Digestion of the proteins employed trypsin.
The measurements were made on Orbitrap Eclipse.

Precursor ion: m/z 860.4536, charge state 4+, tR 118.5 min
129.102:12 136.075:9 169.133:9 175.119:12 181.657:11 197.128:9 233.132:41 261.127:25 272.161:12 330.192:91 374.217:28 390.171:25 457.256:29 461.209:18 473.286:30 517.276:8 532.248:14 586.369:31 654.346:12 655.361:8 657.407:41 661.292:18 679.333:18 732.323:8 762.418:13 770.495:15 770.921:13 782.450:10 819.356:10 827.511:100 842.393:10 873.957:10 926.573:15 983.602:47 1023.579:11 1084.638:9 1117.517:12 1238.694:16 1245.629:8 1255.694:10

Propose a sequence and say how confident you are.
M(+15.99)IEAAEASGQLKPGGTIVEPTSGNTGVGLALVAQR
ID confidence: very high

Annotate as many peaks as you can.
y(1) +R 175.119 | y(3) +AQ 374.217 | y(4) +V 473.286 | y(5) +L 586.369 | y(6) +A 657.407 | y(7) +L 770.495 | y(8) +G 827.511 | y(9) +V 926.573 | y(10) +G 983.602 | y(11) +T 1084.638 | y(13) +GN 1255.694 | y(16) 2+ +PTS 770.921 | b(2) +M(+15.99)I 261.127 | b(3) +E 390.171 | b(4) +A 461.209 | b(5) +A 532.248 | b(6) +E 661.292 | b(7) +A 732.323 | b(8) +S 819.356 | b(11) +GQL 1117.517 | b(12) +K 1245.629 | y(13)-NH3 1238.694 | y(16)-NH3 2+ 762.418 | b(2)-CH4SO 197.128 | a(2) 233.132 | internal-GTI 272.161

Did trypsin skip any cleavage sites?
There are none.

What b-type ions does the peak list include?
b2, b3, b4, b5, b6, b7, b8, b11 and b12.

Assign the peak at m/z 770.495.
The annotation at m/z 770.495 is y(7), which stands for the last 7 residues (LALVAQR), charge 1+.